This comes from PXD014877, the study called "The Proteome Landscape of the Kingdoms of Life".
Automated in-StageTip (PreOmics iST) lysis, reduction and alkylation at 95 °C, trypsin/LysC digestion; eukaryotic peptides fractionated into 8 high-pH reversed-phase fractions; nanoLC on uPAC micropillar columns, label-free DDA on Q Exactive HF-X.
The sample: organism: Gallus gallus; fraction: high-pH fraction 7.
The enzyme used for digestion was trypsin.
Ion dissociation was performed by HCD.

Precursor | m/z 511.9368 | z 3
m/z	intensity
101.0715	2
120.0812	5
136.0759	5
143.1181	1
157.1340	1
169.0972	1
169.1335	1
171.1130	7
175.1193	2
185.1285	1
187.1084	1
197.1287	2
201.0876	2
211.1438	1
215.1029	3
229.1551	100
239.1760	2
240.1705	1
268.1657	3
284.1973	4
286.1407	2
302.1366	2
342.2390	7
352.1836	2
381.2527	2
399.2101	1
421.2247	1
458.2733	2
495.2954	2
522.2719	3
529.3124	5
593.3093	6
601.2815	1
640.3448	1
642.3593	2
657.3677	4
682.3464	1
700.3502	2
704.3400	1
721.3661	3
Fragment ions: 101.0715 is immonium Q, 175.1193 is y1+, 187.1084 is a2+, 215.1029 is b2+, 286.1407 is b3+, 352.1836 is y6-H2O++, 421.2247 is y3+, 458.2733 is y4-CH4SO+, 522.2719 is y4+, 529.3124 is y5-CH4SO+, 593.3093 is y5+, 657.3677 is y6-CH4SO+, 682.3464 is b7-H2O+, 700.3502 is b7+, 704.3400 is y6-NH3+, 721.3661 is y6+
Candidate peptides:
1. VDALTEALQATVM(ox)R: strong, 90%
Formula: C64H112N18O23S
Error: +1.1 ppm
Bond coverage: 8 of 13
Protein's organism: Gallus gallus
Stretches of unproven order: V1-D2, L4-A7, V12-M13